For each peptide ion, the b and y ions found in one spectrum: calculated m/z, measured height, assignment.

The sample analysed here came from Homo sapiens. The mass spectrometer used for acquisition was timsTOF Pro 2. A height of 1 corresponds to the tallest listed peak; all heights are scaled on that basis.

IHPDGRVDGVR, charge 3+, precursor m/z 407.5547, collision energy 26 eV
BEGIN PEAKS
251.150; 0.480 b2
331.209; 0.350 y3
379.717; 0.864 y7++
437.230; 0.226 y8++
446.236; 0.158 y4
485.757; 1.000 y9++
545.304; 0.407 y5
END PEAKS

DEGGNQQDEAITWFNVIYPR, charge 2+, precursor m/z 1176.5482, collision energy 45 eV
BEGIN PEAKS
435.235; 1.000 y3
548.319; 0.192 y4
647.388; 0.769 y5
761.430; 0.231 y6
1044.386; 0.673 b10
1094.578; 0.481 y8
1195.626; 0.212 y9
1258.518; 0.212 b12
END PEAKS

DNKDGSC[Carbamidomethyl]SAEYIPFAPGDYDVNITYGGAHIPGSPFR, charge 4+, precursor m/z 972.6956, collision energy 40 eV
BEGIN PEAKS
322.187; 0.744 y2
358.172; 0.346 b3
506.272; 0.269 y4
519.778; 0.359 y10++
532.701; 0.141 b10++
563.294; 1.000 y5
614.233; 0.846 b11++
660.346; 0.436 y6
670.775; 0.680 b12++
719.301; 0.167 b13++
828.354; 0.923 b15++
843.442; 0.885 y16++
910.489; 0.269 y8
935.352; 0.154 b9
982.487; 0.321 y18++
1064.395; 0.628 b10
1095.569; 0.551 y11
1117.037; 0.654 y21++
1152.556; 0.667 y22++
1226.090; 0.141 y23++
1227.458; 0.680 b11
1258.633; 0.282 y12
1274.616; 0.782 y24++
1331.158; 0.359 y25++
1340.542; 0.756 b12
1359.680; 0.128 y13
1412.690; 0.487 y26++
1655.701; 0.321 b15
END PEAKS

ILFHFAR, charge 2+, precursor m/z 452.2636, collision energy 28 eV
BEGIN PEAKS
227.175; 0.486 b2
511.303; 0.729 b4
530.283; 0.543 y4
658.371; 0.386 b5
677.352; 1.000 y5
790.436; 0.386 y6
END PEAKS

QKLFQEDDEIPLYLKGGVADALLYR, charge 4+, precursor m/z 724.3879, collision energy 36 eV
BEGIN PEAKS
387.711; 0.762 b6++
445.224; 0.444 b7++
451.266; 0.190 y3
564.350; 0.428 y4
567.259; 0.746 b9++
581.833; 0.476 y11++
635.388; 0.492 y5
719.906; 1.000 y13++
750.414; 0.365 y6
776.448; 0.159 y14++
821.452; 0.619 y7
824.975; 0.159 y15++
977.541; 0.175 y9
1004.468; 0.159 b8
1034.563; 0.206 y10
1133.511; 0.381 b9
END PEAKS